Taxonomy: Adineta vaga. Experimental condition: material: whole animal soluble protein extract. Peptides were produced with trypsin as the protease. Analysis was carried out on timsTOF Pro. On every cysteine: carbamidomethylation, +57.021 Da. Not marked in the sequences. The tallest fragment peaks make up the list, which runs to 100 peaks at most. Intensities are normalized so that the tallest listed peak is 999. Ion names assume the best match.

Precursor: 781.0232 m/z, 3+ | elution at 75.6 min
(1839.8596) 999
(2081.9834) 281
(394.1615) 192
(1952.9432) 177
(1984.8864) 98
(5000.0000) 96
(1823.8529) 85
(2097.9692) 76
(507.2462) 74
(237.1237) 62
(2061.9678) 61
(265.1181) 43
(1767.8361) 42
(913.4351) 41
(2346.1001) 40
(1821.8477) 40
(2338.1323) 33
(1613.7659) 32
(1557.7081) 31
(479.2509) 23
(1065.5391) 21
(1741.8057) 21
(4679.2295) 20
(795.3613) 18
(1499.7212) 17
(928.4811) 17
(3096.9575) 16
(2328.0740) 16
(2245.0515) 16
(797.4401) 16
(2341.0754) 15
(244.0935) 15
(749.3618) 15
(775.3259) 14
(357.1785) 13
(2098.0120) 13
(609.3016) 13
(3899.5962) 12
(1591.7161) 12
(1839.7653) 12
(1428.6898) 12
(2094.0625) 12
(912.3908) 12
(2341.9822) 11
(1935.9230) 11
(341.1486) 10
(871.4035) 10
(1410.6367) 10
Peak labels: 1410.6367 is y11, 1557.7081 is y12, 1767.8361 is y14, 1984.8864 is y16, 2097.9692 is y17, 244.0935 is b2, 357.1785 is b3, 913.4351 is b8-H2O, 2341.0754 is p
ID: DQLCGPLFDEFESHQIYSR
Confidence: 90%
Modified residues: only the fixed ones
Chemical formula: C103H149N27O34S
Calculated monoisotopic mass: 2340.0481 Da
Measured neutral mass: 2340.048 Da